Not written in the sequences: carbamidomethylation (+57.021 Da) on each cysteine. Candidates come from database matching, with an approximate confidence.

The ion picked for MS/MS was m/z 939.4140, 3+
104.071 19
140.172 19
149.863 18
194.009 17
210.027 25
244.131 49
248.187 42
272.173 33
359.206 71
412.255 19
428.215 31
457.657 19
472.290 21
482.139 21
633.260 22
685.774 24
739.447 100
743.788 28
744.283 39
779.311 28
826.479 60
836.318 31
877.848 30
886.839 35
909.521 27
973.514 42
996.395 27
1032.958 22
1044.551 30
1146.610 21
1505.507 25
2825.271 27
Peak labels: 272.173 -> y2 | 359.206 -> y3 | 472.290 -> y4 | 633.260 -> b10-18^2 | 685.774 -> b11^2 | 739.447 -> y7 | 826.479 -> y8 | 836.318 -> b14^2 | 877.848 -> b15-18^2 | 886.839 -> b15^2 | 909.521 -> y9-64 | 973.514 -> y9 | 996.395 -> b7 | 1044.551 -> y10
ID: [Acetyl]-MEQHHQYGTESDADTAM[Oxidation]SPGLISPR
Match confidence: 90%
Modified residues: acetylation on the N-terminus and oxidation on M17 | Formula: C116H178N34O44S2 | Theoretical neutral mass: 2815.2178 Da | Share of listed intensity explained: 54% | Bond coverage: 10 of 24 | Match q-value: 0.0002 | Residues whose order the peaks leave open: M1-Y7, G8-S11, D12-D14, P19-L21, P24-R25

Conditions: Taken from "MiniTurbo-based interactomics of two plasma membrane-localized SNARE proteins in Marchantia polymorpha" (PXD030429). The sample was taken from Marchantia polymorpha. Peptides were generated by digestion with trypsin. Spectra from Q Exactive, fragmentation method HCD.